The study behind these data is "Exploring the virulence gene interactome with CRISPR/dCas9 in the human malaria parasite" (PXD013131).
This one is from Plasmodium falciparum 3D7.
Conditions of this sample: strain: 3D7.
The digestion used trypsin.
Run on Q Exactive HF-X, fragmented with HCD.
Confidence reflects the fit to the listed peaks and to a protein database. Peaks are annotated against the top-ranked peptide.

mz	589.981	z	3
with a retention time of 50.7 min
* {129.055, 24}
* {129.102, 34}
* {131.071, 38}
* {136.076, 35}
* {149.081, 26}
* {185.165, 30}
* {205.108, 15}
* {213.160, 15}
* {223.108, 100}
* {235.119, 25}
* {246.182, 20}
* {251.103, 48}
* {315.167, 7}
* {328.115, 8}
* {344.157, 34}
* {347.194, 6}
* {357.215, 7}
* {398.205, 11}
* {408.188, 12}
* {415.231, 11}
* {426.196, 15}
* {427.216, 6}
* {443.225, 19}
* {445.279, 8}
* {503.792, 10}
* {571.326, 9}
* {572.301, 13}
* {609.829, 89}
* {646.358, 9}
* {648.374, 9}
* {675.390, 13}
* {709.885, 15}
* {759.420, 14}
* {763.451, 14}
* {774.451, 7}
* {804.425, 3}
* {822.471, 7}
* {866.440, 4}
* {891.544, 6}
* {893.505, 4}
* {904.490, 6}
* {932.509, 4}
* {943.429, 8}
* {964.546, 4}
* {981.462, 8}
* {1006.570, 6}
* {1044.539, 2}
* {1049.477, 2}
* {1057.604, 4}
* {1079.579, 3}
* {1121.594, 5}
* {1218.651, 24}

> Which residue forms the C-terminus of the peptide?
Arginine [R].

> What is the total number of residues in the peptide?
Length: 15 residues.

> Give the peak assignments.
y6 763.451
y7 891.544
y8 1006.570
y8++ 503.792
y9 1121.594
y10 1218.651
y10++ 609.829
y12++ 709.885
y13++ 759.420
b2 251.103
a2 223.108
int. PDD 328.115
imm. Y 136.076

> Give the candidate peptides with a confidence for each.
SYVSIPDDKFKEALR - confident

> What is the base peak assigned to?
At m/z 223.108: a2, corresponding to the first 2 residues (SY), charge 1+, minus CO.